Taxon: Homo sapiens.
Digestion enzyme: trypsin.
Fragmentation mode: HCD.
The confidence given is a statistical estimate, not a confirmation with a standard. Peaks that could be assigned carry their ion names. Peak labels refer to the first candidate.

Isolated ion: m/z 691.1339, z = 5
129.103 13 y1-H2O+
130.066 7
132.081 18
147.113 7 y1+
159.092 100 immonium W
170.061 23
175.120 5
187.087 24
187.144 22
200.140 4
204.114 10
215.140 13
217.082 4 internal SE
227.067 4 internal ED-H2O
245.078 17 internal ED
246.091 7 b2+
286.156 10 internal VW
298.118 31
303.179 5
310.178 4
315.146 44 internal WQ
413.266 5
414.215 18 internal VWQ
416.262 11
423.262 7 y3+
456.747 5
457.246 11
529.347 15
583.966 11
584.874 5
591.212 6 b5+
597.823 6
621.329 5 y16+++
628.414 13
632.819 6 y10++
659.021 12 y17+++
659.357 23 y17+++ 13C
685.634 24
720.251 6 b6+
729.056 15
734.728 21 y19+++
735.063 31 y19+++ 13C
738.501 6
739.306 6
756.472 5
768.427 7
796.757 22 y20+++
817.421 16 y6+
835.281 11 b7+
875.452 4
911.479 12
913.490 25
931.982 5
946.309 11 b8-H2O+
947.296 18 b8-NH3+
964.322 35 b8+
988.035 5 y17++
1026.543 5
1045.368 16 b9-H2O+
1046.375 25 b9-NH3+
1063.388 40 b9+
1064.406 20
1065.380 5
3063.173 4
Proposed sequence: MNSEEEDEVWQVIIGARAEMTSKHQEYLK selected as M+1 [strong, 90%]
Formula: C148H232N40O51S2
Monoisotopic mass: 3449.6232 Da
From protein: Diablo IAP-binding mitochondrial protein (DIABLO, Q9NR28)
Residues: 124-152
Stretches of unproven order: M1-N2, S3-E5, Q11-V12, I14-E19, M20-K23, H24-E26, Y27-L28